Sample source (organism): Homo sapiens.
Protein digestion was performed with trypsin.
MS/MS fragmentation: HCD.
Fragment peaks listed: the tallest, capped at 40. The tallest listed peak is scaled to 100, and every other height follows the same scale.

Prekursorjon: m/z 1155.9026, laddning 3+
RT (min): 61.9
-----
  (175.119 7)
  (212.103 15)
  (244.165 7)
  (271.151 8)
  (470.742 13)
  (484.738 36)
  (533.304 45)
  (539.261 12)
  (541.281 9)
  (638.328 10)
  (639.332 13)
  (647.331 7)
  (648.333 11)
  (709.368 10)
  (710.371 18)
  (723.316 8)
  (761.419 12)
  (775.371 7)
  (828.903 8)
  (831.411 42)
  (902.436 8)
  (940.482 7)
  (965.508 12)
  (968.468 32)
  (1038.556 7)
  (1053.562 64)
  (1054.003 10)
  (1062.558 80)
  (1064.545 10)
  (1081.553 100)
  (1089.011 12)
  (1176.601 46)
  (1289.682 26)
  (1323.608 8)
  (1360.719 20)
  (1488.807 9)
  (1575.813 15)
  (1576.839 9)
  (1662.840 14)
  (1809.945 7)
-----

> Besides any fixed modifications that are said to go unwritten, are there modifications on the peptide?
Yes. What should be reported: carbamylation on the N-terminus.

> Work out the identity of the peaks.
175.119 y1 +R, 533.304 y5, 648.333 y6 +D, 761.419 y7 +L, 965.508 y9 +GF, 1062.558 y10 +P, 1176.601 y11 +N, 1289.682 y12 +I, 1360.719 y13 +A, 1575.813 y15 +SQ, 1662.840 y16 +S, 271.151 b2 +[+43.0058]-AR, 831.411 b8, 968.468 b9 +H, 484.738 b9^2+, 1081.553 b10 +I, 541.281 b10^2+, 828.903 b15^2+, 902.436 b16^2+ +F, 1089.011 b20^2+, 1053.562 a10, 212.103 PN internal

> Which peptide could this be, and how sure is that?
[+43.0058]-ARPASSFAHIPNYSNFSSQAINPGFLDSGTIR
Confidence: 99%

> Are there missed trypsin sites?
No site was missed.

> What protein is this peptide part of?
Tyrosine-protein kinase Fgr (FGR, P09769), residues 41 to 72.